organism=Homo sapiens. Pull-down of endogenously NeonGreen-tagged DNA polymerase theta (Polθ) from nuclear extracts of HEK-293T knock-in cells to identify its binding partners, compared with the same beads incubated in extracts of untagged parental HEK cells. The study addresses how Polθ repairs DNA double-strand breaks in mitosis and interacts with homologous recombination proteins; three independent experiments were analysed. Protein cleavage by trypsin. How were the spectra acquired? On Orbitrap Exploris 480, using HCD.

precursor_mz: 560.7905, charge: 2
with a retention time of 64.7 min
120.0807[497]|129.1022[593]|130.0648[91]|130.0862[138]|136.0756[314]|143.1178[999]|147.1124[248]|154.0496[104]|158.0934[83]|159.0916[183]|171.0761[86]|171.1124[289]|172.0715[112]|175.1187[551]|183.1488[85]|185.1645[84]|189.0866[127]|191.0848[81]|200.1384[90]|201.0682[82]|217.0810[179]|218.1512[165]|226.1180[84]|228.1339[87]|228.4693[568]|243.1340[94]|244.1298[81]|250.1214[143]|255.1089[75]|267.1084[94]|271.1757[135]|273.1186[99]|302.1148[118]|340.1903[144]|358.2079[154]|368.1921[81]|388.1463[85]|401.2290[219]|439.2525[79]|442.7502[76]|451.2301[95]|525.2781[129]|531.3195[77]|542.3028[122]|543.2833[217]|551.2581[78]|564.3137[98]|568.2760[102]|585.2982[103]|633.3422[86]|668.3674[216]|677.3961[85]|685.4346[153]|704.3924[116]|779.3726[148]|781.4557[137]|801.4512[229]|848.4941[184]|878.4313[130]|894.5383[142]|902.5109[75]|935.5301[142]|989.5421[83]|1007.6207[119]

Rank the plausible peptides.
  MSTPIEVLCK: 99%

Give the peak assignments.
y(1)-H2O (129.1022); y(1)-NH3 (130.0862); y(1) (147.1124); a(2) (191.0848); b(2)-H2O (201.0682); y(2) (250.1214); b(3)-H2O (302.1148); y(7)(2+) (401.2290); y(8)-H2O(2+) (442.7502); y(6) (704.3924); y(7) (801.4512)
Probably mixed in: AVSEGNLLLLHEALAK (3+, m/z 559.99): b(2) (171.1124); y(2) (218.1512); y(6) (668.3674); y(7) (781.4557); y(8) (894.5383); y(9) (1007.6207)